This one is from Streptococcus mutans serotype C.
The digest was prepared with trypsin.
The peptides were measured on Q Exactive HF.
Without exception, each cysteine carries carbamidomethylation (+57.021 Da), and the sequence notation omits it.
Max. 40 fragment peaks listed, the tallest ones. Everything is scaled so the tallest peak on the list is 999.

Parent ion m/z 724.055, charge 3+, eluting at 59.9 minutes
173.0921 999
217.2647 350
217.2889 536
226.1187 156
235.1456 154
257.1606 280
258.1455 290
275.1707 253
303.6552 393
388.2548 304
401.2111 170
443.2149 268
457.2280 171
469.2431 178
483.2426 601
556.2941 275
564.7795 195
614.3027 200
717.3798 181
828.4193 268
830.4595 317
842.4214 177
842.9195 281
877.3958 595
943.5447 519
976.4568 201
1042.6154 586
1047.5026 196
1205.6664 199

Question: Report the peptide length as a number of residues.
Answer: A total of 19 residues.

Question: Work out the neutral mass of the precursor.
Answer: M = (m/z − 1.00728) × 3 = 2169.143 Da.

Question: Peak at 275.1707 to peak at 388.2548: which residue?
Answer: Measured gap 113.0841 versus residue mass 113.0841: a match to leucine or isoleucine (L/I).

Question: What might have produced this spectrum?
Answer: TAADNKNIHYVIIDDVIQK (99%)

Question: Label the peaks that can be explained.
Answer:
275.17  y(2)
388.25  y(3)
717.38  y(6)
830.46  y(7)
943.54  y(8)
1042.62  y(9)
1205.67  y(10)
173.09  b(2)
828.42  b(8)
483.24  b(9)^2+
564.78  b(10)^2+
614.30  b(11)^2+
842.42  b(15)^2+
257.16  y(2)-H2O
258.15  y(2)-NH3
226.12  b(3)-H2O
443.21  int(IDDV)
457.23  int(IIDD)
842.92  b(15)^2+ isotope

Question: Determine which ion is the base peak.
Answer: At m/z 173.0921 the ion is b(2), which denotes the first 2 residues (TA), charge 1+.